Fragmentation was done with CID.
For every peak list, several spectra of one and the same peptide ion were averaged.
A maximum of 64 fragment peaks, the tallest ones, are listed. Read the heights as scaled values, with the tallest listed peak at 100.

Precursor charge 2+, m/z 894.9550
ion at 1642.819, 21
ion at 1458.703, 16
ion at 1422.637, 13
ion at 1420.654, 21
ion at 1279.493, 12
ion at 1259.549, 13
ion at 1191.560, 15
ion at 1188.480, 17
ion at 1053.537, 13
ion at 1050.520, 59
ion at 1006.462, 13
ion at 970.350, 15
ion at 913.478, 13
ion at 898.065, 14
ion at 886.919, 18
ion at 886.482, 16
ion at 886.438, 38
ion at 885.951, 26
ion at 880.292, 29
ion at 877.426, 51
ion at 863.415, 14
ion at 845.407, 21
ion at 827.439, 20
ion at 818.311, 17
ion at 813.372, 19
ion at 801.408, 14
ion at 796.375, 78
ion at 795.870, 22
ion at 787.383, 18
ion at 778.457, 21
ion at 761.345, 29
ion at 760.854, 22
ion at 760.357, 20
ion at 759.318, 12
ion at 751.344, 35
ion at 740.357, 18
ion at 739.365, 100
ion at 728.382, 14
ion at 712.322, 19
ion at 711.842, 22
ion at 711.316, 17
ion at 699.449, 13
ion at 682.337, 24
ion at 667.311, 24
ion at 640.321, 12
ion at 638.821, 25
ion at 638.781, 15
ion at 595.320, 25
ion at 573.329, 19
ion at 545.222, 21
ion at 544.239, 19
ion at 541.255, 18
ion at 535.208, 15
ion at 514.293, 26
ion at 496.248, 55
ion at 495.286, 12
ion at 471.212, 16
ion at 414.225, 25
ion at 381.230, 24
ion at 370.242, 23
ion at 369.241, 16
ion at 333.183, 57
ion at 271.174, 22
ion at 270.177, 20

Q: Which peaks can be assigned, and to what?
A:
y(2) +WK: 333.18
y(3) +Y: 496.25
y(4) +V: 595.32
y(5) +S: 682.34
y(6) +G: 739.37
y(11)(2+): 638.82
y(12)(2+) +G: 667.31
y(13) +S: 1420.65
y(14)(2+) +V: 760.36
y(15)(2+) +A: 795.87
y(16)(2+) +V: 845.41
b(3) +VVA: 270.18
b(4) +V: 369.24
b(10): 913.48
b(11) +H: 1050.52
b(16): 1642.82
y(11)-NH3: 1259.55
y(14)-H2O(2+): 751.34
y(15)-NH3(2+): 787.38
b(6)-H2O: 495.29
b(16)-NH3(2+): 813.37
prec-H2O(2+): 885.95
prec-NH3(2+): 886.44
y(6) isotope: 740.36
y(14)(2+) isotope: 760.85
y(14)(2+) 2nd isotope: 761.35

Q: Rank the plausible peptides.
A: VVAVSGSGQQHGSVYWK
Reliability: 99%
Close rivals: none close